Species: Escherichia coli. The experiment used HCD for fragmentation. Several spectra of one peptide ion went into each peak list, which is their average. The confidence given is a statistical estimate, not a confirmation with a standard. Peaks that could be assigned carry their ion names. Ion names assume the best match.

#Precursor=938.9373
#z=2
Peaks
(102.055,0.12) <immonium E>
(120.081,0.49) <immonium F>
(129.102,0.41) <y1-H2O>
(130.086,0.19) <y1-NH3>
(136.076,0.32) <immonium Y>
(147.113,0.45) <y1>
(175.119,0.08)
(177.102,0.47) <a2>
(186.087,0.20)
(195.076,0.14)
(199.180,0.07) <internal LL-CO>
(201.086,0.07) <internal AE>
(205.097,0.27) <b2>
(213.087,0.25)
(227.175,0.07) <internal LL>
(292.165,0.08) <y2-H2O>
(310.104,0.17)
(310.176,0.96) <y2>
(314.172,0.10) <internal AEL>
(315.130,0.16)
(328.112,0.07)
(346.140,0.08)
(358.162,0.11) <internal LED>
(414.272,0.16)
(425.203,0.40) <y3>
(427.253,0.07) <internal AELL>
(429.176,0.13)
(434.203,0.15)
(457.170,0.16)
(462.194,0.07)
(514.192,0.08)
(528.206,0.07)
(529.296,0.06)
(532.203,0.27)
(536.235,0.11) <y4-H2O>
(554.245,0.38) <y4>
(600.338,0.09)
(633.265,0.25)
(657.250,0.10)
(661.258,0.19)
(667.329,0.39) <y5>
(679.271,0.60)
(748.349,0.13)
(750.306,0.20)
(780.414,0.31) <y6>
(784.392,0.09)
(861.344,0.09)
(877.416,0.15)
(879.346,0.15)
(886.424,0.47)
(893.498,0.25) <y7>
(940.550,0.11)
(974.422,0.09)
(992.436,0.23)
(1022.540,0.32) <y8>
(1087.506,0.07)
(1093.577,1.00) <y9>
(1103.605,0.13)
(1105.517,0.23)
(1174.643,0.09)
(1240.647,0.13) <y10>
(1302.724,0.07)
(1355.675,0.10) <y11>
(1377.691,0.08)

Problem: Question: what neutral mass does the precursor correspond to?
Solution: 1875.860 Da, i.e. (m/z − 1.00728) × 2.

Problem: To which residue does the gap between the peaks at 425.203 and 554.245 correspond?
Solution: They sit 129.042 apart, and that matches glutamate (E) (residue mass 129.043).

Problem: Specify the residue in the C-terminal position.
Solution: The residue is lysine (K).

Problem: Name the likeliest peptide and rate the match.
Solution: GFEM(cam)DFAELLLEDYK
Confidence: fairly confident, 90%
Other contenders: none

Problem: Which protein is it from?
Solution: Glutamate decarboxylase alpha (gadA, P69908), residues 428 to 442; it is shared, with other genes numbering 1.

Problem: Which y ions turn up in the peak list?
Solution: y1, y2, y3, y4, y5, y6, y7, y8, y9, y10 and y11.